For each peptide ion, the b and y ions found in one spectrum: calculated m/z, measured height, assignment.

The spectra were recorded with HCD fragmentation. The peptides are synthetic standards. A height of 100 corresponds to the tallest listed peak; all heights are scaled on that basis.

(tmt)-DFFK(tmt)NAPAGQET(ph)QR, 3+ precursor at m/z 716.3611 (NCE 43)
mass=175.119, rel_int=96, assignment=y1
mass=303.178, rel_int=48, assignment=y2
mass=345.197, rel_int=100, assignment=b1
mass=492.266, rel_int=39, assignment=b2
mass=498.800, rel_int=28, assignment=b4^2
mass=555.821, rel_int=79, assignment=b5^2
mass=591.340, rel_int=67, assignment=b6^2
mass=639.334, rel_int=20, assignment=b3
mass=639.866, rel_int=9, assignment=b7^2
mass=675.385, rel_int=16, assignment=b8^2
mass=703.895, rel_int=15, assignment=b9^2
mass=767.925, rel_int=8, assignment=b10^2
mass=832.446, rel_int=3, assignment=b11^2
mass=1110.635, rel_int=4, assignment=b5

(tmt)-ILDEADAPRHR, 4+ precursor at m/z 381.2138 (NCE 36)
mass=175.119, rel_int=53, assignment=y1
mass=234.643, rel_int=1, assignment=y3^2
mass=283.169, rel_int=15, assignment=y4^2
mass=312.178, rel_int=12, assignment=y2
mass=318.688, rel_int=82, assignment=y5^2
mass=343.254, rel_int=100, assignment=b1
mass=376.202, rel_int=26, assignment=y6^2
mass=411.720, rel_int=22, assignment=y7^2
mass=456.338, rel_int=36, assignment=b2
mass=476.241, rel_int=12, assignment=y8^2
mass=533.755, rel_int=6, assignment=y9^2
mass=565.332, rel_int=3, assignment=y4
mass=571.365, rel_int=43, assignment=b3
mass=636.369, rel_int=1, assignment=y5
mass=700.408, rel_int=7, assignment=b4

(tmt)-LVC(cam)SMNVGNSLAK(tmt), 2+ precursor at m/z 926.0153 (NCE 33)
mass=343.254, rel_int=100, assignment=b1
mass=376.276, rel_int=83, assignment=y1
mass=442.323, rel_int=67, assignment=b2
mass=447.313, rel_int=51, assignment=y2
mass=560.397, rel_int=19, assignment=y3
mass=602.353, rel_int=30, assignment=b3
mass=647.429, rel_int=21, assignment=y4
mass=689.385, rel_int=24, assignment=b4
mass=761.472, rel_int=10, assignment=y5
mass=818.493, rel_int=62, assignment=y6
mass=820.426, rel_int=16, assignment=b5
mass=934.469, rel_int=40, assignment=b6
mass=1031.605, rel_int=16, assignment=y8
mass=1033.537, rel_int=22, assignment=b7
mass=1090.559, rel_int=6, assignment=b8
mass=1162.645, rel_int=7, assignment=y9
mass=1204.602, rel_int=6, assignment=b9
mass=1249.677, rel_int=8, assignment=y10
mass=1291.634, rel_int=6, assignment=b10
mass=1404.718, rel_int=5, assignment=b11
mass=1409.708, rel_int=13, assignment=y11
mass=1475.755, rel_int=5, assignment=b12
mass=1508.776, rel_int=10, assignment=y12

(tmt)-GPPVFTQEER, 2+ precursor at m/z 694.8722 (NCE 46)
mass=175.119, rel_int=88, assignment=y1
mass=287.192, rel_int=100, assignment=b1
mass=304.162, rel_int=50, assignment=y2
mass=384.244, rel_int=49, assignment=b2
mass=433.204, rel_int=6, assignment=y3
mass=481.297, rel_int=5, assignment=b3
mass=561.263, rel_int=6, assignment=y4
mass=580.366, rel_int=63, assignment=b4
mass=662.310, rel_int=7, assignment=y5
mass=727.434, rel_int=15, assignment=b5
mass=809.379, rel_int=11, assignment=y6
mass=828.482, rel_int=3, assignment=b6
mass=908.447, rel_int=5, assignment=y7
mass=1005.500, rel_int=8, assignment=y8
mass=1102.553, rel_int=4, assignment=y9

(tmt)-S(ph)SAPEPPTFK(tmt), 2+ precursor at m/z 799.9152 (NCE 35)
mass=376.276, rel_int=33, assignment=y1
mass=397.169, rel_int=13, assignment=b1
mass=409.752, rel_int=14, assignment=y5^2
mass=484.201, rel_int=5, assignment=b2
mass=523.344, rel_int=14, assignment=y2
mass=555.238, rel_int=19, assignment=b3
mass=624.392, rel_int=8, assignment=y3
mass=721.445, rel_int=20, assignment=y4
mass=781.333, rel_int=14, assignment=b5
mass=818.497, rel_int=100, assignment=y5
mass=947.540, rel_int=3, assignment=y6
mass=1044.593, rel_int=22, assignment=y7
mass=1115.630, rel_int=3, assignment=y8
mass=1202.662, rel_int=3, assignment=y9

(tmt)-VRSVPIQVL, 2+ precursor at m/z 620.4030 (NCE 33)
mass=132.102, rel_int=3, assignment=y1
mass=231.170, rel_int=8, assignment=y2
mass=336.224, rel_int=2, assignment=b4^2
mass=359.229, rel_int=2, assignment=y3
mass=384.750, rel_int=5, assignment=b5^2
mass=441.292, rel_int=9, assignment=b6^2
mass=505.321, rel_int=100, assignment=b7^2
mass=554.856, rel_int=44, assignment=b8^2
mass=569.366, rel_int=3, assignment=y5
mass=572.372, rel_int=1, assignment=b3
mass=671.440, rel_int=5, assignment=b4
mass=881.577, rel_int=10, assignment=b6
mass=1009.636, rel_int=13, assignment=b7

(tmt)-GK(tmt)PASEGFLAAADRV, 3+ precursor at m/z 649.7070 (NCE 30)
mass=118.086, rel_int=3, assignment=y1
mass=274.187, rel_int=100, assignment=y2
mass=287.192, rel_int=2, assignment=b1
mass=322.728, rel_int=45, assignment=b2^2
mass=371.255, rel_int=2, assignment=b3^2
mass=389.214, rel_int=4, assignment=y3
mass=406.773, rel_int=23, assignment=b4^2
mass=450.289, rel_int=17, assignment=b5^2
mass=460.251, rel_int=8, assignment=y4
mass=514.811, rel_int=64, assignment=b6^2
mass=531.289, rel_int=20, assignment=y5
mass=543.321, rel_int=35, assignment=b7^2
mass=602.326, rel_int=40, assignment=y6
mass=616.856, rel_int=68, assignment=b8^2
mass=652.336, rel_int=4, assignment=y13^2
mass=673.398, rel_int=81, assignment=b9^2
mass=708.916, rel_int=57, assignment=b10^2
mass=715.410, rel_int=21, assignment=y7
mass=744.435, rel_int=34, assignment=b11^2
mass=779.953, rel_int=9, assignment=b12^2
mass=830.965, rel_int=3, assignment=y14^2
mass=837.467, rel_int=72, assignment=b13^2
mass=862.478, rel_int=6, assignment=y8
mass=919.500, rel_int=16, assignment=y9
mass=1048.542, rel_int=5, assignment=y10
mass=1135.574, rel_int=5, assignment=y11
mass=1303.664, rel_int=10, assignment=y13

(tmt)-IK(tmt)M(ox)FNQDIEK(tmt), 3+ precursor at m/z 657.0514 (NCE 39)
mass=343.254, rel_int=35, assignment=b1
mass=350.760, rel_int=35, assignment=b2^2
mass=376.276, rel_int=80, assignment=y1
mass=424.277, rel_int=7, assignment=b3^2
mass=497.812, rel_int=7, assignment=b4^2
mass=505.318, rel_int=78, assignment=y2
mass=554.833, rel_int=15, assignment=b5^2
mass=618.402, rel_int=100, assignment=y3
mass=618.862, rel_int=7, assignment=b6^2
mass=676.376, rel_int=25, assignment=b7^2
mass=700.512, rel_int=11, assignment=b2
mass=732.918, rel_int=4, assignment=b8^2
mass=733.429, rel_int=47, assignment=y4
mass=797.439, rel_int=5, assignment=b9^2
mass=813.950, rel_int=4, assignment=y9^2
mass=861.488, rel_int=18, assignment=y5
mass=975.531, rel_int=13, assignment=y6
mass=1122.599, rel_int=9, assignment=y7

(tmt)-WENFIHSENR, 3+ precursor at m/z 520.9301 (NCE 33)
mass=175.119, rel_int=13, assignment=y1
mass=289.162, rel_int=21, assignment=y2
mass=321.651, rel_int=41, assignment=y5^2
mass=378.193, rel_int=4, assignment=y6^2
mass=416.250, rel_int=7, assignment=b1
mass=418.204, rel_int=8, assignment=y3
mass=505.237, rel_int=60, assignment=y4
mass=528.777, rel_int=5, assignment=b6^2
mass=545.292, rel_int=17, assignment=b2
mass=572.293, rel_int=4, assignment=b7^2
mass=642.295, rel_int=100, assignment=y5
mass=659.335, rel_int=73, assignment=b3
mass=755.379, rel_int=12, assignment=y6
mass=806.403, rel_int=67, assignment=b4
mass=902.448, rel_int=3, assignment=y7
mass=919.488, rel_int=23, assignment=b5

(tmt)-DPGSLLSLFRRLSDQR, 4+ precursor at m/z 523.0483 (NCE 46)
mass=175.119, rel_int=14, assignment=y1
mass=303.178, rel_int=100, assignment=y2
mass=345.197, rel_int=57, assignment=b1
mass=418.204, rel_int=1, assignment=y3
mass=442.250, rel_int=3, assignment=b2
mass=464.269, rel_int=1, assignment=y11^3
mass=499.271, rel_int=23, assignment=b3
mass=505.237, rel_int=2, assignment=y4
mass=539.299, rel_int=1, assignment=y8^2
mass=582.332, rel_int=6, assignment=y15^3
mass=586.303, rel_int=45, assignment=b4
mass=596.339, rel_int=8, assignment=b14^3
mass=639.357, rel_int=3, assignment=y10^2
mass=695.899, rel_int=2, assignment=y11^2
mass=699.387, rel_int=13, assignment=b5
mass=812.472, rel_int=1, assignment=b6
mass=824.468, rel_int=1, assignment=y14^2

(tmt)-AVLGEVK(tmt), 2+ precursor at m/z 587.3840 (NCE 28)
mass=301.207, rel_int=74, assignment=b1
mass=376.276, rel_int=47, assignment=y1
mass=400.276, rel_int=100, assignment=b2
mass=475.344, rel_int=56, assignment=y2
mass=513.360, rel_int=74, assignment=b3
mass=570.381, rel_int=20, assignment=b4
mass=604.387, rel_int=15, assignment=y3
mass=661.408, rel_int=93, assignment=y4
mass=699.424, rel_int=46, assignment=b5
mass=774.492, rel_int=95, assignment=y5
mass=798.492, rel_int=32, assignment=b6
mass=873.561, rel_int=60, assignment=y6

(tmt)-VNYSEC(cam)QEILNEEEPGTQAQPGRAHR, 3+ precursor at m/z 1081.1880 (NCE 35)
mass=175.119, rel_int=100, assignment=y1
mass=312.178, rel_int=12, assignment=y2
mass=329.239, rel_int=36, assignment=b1
mass=347.199, rel_int=16, assignment=y6^2
mass=383.215, rel_int=16, assignment=y3
mass=443.282, rel_int=28, assignment=b2
mass=446.747, rel_int=4, assignment=y8^2
mass=561.300, rel_int=4, assignment=y10^2
mass=606.345, rel_int=20, assignment=b3
mass=638.337, rel_int=80, assignment=y12^2
mass=693.390, rel_int=28, assignment=y6
mass=702.858, rel_int=16, assignment=y13^2
mass=767.379, rel_int=12, assignment=y14^2
mass=822.419, rel_int=48, assignment=b5
mass=888.922, rel_int=4, assignment=y16^2
mass=982.450, rel_int=20, assignment=b6
mass=1002.006, rel_int=8, assignment=y18^2
mass=1110.509, rel_int=16, assignment=b7
mass=1239.551, rel_int=44, assignment=b8
mass=1275.667, rel_int=16, assignment=y12
mass=1352.635, rel_int=16, assignment=b9
mass=1465.719, rel_int=8, assignment=b10

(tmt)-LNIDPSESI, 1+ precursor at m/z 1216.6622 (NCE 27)
mass=343.254, rel_int=5, assignment=b1
mass=457.297, rel_int=7, assignment=b2
mass=532.261, rel_int=4, assignment=y5
mass=570.381, rel_int=13, assignment=b3
mass=647.288, rel_int=1, assignment=y6
mass=685.408, rel_int=100, assignment=b4
mass=782.461, rel_int=2, assignment=b5
mass=869.493, rel_int=2, assignment=b6
mass=874.415, rel_int=1, assignment=y8
mass=998.536, rel_int=10, assignment=b7
mass=1085.568, rel_int=6, assignment=b8

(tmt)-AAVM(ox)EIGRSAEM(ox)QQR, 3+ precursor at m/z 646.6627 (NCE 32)
mass=175.119, rel_int=48, assignment=y1
mass=301.207, rel_int=14, assignment=b1
mass=303.178, rel_int=6, assignment=y2
mass=372.244, rel_int=17, assignment=b2
mass=431.236, rel_int=11, assignment=y3
mass=471.313, rel_int=31, assignment=b3
mass=537.302, rel_int=23, assignment=b8^2
mass=539.757, rel_int=4, assignment=y9^2
mass=578.271, rel_int=25, assignment=y4
mass=580.818, rel_int=8, assignment=b9^2
mass=596.299, rel_int=100, assignment=y10^2
mass=616.337, rel_int=58, assignment=b10^2
mass=618.348, rel_int=13, assignment=b4
mass=660.820, rel_int=5, assignment=y11^2
mass=680.858, rel_int=73, assignment=b11^2
mass=707.314, rel_int=9, assignment=y5
mass=747.391, rel_int=70, assignment=b5
mass=754.376, rel_int=24, assignment=b12^2
mass=778.351, rel_int=13, assignment=y6
mass=783.872, rel_int=6, assignment=y13^2
mass=819.390, rel_int=15, assignment=y14^2
mass=865.383, rel_int=26, assignment=y7
mass=882.435, rel_int=25, assignment=b14^2